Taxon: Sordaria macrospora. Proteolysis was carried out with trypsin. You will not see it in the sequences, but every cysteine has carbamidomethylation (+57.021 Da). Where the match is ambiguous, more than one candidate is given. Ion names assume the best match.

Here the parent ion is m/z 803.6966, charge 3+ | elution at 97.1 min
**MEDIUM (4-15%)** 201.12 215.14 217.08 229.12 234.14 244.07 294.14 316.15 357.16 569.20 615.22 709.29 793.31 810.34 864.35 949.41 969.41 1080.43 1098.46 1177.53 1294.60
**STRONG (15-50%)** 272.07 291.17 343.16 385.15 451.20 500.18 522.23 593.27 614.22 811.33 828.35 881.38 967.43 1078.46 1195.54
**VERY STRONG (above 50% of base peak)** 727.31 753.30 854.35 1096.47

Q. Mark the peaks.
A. 854.35 -> y8, 727.31 -> b6, 1096.47 -> y10, 753.30 -> y7, 272.07 -> b2, 967.43 -> y9, 1195.54 -> y11, 451.20 -> y4, 522.23 -> y5, 593.27 -> y6, 385.15 -> b3, 881.38 -> b8-H2O, 811.33 -> b7-NH3, 828.35 -> b7, 291.17 -> y3, 500.18 -> b4, 1078.46 -> y10-H2O, 614.22 -> b5, 343.16 -> LDN internal, 244.07 -> a2, 810.34 -> b7-H2O, 229.12 -> LD internal, 357.16 -> a3, 949.41 -> y9-H2O, 1177.53 -> y11-H2O, 215.14 -> LT internal, 316.15 -> SEV internal, 217.08 -> SE internal, 201.12 -> LD-CO internal, 234.14 -> y2

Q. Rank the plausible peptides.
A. [-17.0265]-QCLDNLTASEVVELTCAACGSK - confident

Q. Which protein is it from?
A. Ubiquitin carboxyl-terminal hydrolase (SMACR_09023, A0A8S8ZXH7), residues 490 to 511.